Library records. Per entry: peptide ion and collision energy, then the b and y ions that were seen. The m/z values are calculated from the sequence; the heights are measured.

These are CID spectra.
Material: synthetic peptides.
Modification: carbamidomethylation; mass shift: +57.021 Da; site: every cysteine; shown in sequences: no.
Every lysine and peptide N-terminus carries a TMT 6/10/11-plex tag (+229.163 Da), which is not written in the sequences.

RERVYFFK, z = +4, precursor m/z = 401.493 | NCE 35
193.64 2 b1^2
224.48 4 b3^3
257.50 9 b4^3
258.16 4 b2^2
262.18 5 y2^2
311.85 17 b5^3
335.71 1 y3^2
336.21 5 b3^2
360.88 29 b6^3
363.55 4 y6^3
376.28 100 y1
385.75 15 b4^2
386.27 11 b1
409.90 8 b7^3
417.24 2 y4^2
466.78 1 y5^2
467.28 16 b5^2
515.31 3 b2
523.34 40 y2
540.81 33 b6^2
544.83 5 y6^2
609.35 2 y7^2
614.35 6 b7^2
670.41 3 y3
671.42 1 b3

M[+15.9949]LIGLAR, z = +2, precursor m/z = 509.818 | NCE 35
175.12 62 y1
246.16 7 y2
359.24 10 y3
377.21 40 b1
416.26 30 y4
490.29 30 b2
529.35 27 y5
603.37 39 b3
642.43 58 y6
660.40 50 b4
773.48 89 b5
844.52 100 b6

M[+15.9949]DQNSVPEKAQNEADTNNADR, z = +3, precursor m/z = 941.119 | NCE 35
492.23 1 b2
690.32 8 y6
838.41 3 y13^2
876.38 2 y8
908.97 1 b12^2
920.43 100 b6
951.46 4 y15^2
1066.52 9 b15^2
1165.56 4 y19^2
1223.08 1 y20^2
1324.12 7 b20^2

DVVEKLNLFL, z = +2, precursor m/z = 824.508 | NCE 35
345.20 11 b1
444.27 6 b2
515.32 14 b5^2
543.33 6 b3
571.86 14 b6^2
628.88 88 b7^2
672.38 12 b4
685.43 100 b8^2
758.96 87 b9^2
976.64 7 y6
1029.63 3 b5
1105.68 7 y7
1142.72 3 b6
1204.75 5 y8
1256.76 1 b7
1303.82 4 y9

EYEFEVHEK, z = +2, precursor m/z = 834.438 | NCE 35
359.21 37 b1
371.23 1 y4^2
376.28 74 y1
505.32 65 y2
509.28 2 y6^2
522.28 24 b2
573.80 2 y7^2
582.28 4 b7^2
642.38 100 y3
646.80 7 b8^2
651.32 72 b3
655.33 9 y8^2
741.45 73 y4
798.39 35 b4
870.49 32 y5
927.43 99 b5
1017.56 66 y6
1026.50 99 b6
1146.60 27 y7
1163.56 42 b7
1292.60 52 b8
1309.66 44 y8

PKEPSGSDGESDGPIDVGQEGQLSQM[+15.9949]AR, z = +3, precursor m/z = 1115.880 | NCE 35
407.27 2 b3^2
499.31 1 b5^2
521.25 1 y4
608.28 4 y5
628.85 43 b8^2
657.36 4 b9^2
684.48 2 b2
721.37 11 y6
765.40 3 b11^2
774.38 2 y14^2
813.52 6 b3
822.91 100 b12^2
849.42 2 y7
851.42 7 b13^2
899.95 4 b14^2
906.45 10 y8
952.44 1 y18^2
956.49 11 b15^2
997.61 1 b5
1014.00 41 b16^2
1035.49 6 y9
1045.48 2 y20^2
1054.63 4 b6
1063.54 14 b17^2
1092.05 2 b18^2
1141.66 1 b7
1146.51 1 y22^2
1156.08 4 b19^2
1163.55 2 y10
1220.57 33 y11
1249.11 2 b21^2
1256.69 11 b8
1267.06 2 y25^2
1313.14 5 b22^2
1313.71 6 b9
1319.64 21 y12
1369.68 9 b23^2
1413.20 2 b24^2
1434.66 12 y13
1442.75 5 b10
1477.22 3 b25^2
1529.78 2 b11
1550.74 2 b26^2
1586.26 3 b27^2
1644.80 11 y15
1701.82 28 y16
1903.88 1 y18
1911.97 1 b15